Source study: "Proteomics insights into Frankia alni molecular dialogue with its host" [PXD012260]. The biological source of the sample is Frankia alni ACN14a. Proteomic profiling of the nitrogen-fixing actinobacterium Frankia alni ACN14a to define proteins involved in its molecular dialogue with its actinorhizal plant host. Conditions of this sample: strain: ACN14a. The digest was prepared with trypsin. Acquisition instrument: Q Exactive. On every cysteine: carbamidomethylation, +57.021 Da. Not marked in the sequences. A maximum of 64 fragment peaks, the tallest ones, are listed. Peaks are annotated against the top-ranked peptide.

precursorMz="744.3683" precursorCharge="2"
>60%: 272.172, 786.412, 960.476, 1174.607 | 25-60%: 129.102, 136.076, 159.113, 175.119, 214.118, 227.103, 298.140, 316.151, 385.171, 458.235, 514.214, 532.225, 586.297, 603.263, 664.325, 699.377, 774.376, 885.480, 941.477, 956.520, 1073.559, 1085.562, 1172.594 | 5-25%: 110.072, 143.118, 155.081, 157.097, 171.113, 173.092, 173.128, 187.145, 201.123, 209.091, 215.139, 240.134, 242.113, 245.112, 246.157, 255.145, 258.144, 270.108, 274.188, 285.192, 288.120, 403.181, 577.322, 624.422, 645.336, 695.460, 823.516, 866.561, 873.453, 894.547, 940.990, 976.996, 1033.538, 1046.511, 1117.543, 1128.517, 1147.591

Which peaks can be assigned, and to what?
175.119 is y1 +R, 272.172 is y2 +P, 458.235 is y4 +GE, 586.297 is y5 +Q, 699.377 is y6 +L, 786.412 is y7 +S, 885.480 is y8 +V, 956.520 is y9 +A, 1085.562 is y10 +E, 1172.594 is y11 +S, 245.112 is b2 +[Acetyl]-TT, 316.151 is b3 +A, 403.181 is b4 +S, 532.225 is b5 +E, 603.263 is b6 +A, 255.145 is y2-NH3, 664.325 is y13-NH3^2+, 227.103 is b2-H2O, 298.140 is b3-H2O, 385.171 is b4-H2O, 514.214 is b5-H2O, 143.118 is internal AV-CO, 155.081 is internal TA-H2O, 171.113 is internal AV, 173.092 is internal TA, 173.128 is internal SL-CO, 201.123 is internal SL, 240.134 is internal AVS-H2O, 258.144 is internal AVS, 270.108 is internal ASE-H2O, 288.120 is internal ASE

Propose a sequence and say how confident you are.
{"[Acetyl]-TTASEAVSLQGEPR": "99%"}

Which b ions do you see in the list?
b2, b3, b4, b5 and b6.

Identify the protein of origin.
Aldehyde dehydrogenase (FRAAL0315, Q0RTV7), residues 2 to 15.

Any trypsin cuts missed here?
The peptide contains none.